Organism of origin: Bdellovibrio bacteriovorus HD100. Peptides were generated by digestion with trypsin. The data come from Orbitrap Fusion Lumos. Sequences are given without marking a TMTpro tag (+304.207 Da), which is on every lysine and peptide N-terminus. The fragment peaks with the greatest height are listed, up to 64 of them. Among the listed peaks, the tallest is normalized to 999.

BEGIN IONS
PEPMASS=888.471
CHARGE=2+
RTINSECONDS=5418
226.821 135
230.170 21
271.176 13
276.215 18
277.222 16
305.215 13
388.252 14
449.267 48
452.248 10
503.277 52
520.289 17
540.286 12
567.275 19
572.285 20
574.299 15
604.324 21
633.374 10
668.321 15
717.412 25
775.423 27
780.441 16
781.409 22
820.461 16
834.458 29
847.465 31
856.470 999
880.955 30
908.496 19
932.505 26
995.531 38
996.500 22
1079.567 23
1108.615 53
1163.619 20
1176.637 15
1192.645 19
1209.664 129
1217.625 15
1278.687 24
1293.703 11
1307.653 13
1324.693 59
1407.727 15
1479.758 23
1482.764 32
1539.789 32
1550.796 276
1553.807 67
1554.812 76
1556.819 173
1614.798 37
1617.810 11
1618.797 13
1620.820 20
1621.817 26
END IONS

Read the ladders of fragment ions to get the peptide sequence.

The 2+ precursor ion, m/z 888.471, has neutral mass 1774.927 Da.

Stepping through the y ions from the C-terminus, beginning from water plus a proton (19.018):
y ion 520.289: +501.271 = an unread stretch
y ion 633.374: +113.085 = L/I
y ion 780.441: +147.067 = F
y ion 908.496: +128.055 = Q
y ion 995.531: +87.035 = S
y ion 1108.615: +113.084 = L/I
y ion 1209.664: +101.049 = T
y ion 1324.693: +115.029 = D
Intact peptide (MH+) less the final y ion: 451.24 = M(+15.99) with the terminal +304.21

b series, read from the N-terminus, starting from a proton (1.007):
b1 452.248: +451.241 = M(+15.99) with the terminal +304.21
b2 567.275: +115.027 = D
b3 668.321: +101.046 = T
b4 781.409: +113.088 = L/I
b6 996.500: +215.091 = a gap consistent with N + T, or Q + S

Combined: M[Oxidation]DTLSQFL{501.271}. These steps give only the mass of each gap. I and L are not distinguished.

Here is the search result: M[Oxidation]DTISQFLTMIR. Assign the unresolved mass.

501.271: TMIR, 501.273 by calculation
Peptide mass: 1774.928 Da (calculated).

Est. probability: 0.99
Labelled peaks: y4 520.289; y5 633.374; y6 780.441; y7 908.496; y8 995.531; y9 1108.615; y10 1209.664; y11 1324.693; b1 452.248; b2 567.275; b3 668.321; b4 781.409; b6 996.500; y2-NH3 271.176; y10-NH3 1192.645; y11-NH3 1307.653; b2-CH4SO 503.277; b3-CH4SO 604.324; b4-CH4SO 717.412; b7-CH4SO 1079.567; b9-CH4SO 1293.703; prec-CH4SO++ 856.470; intact tag 305.215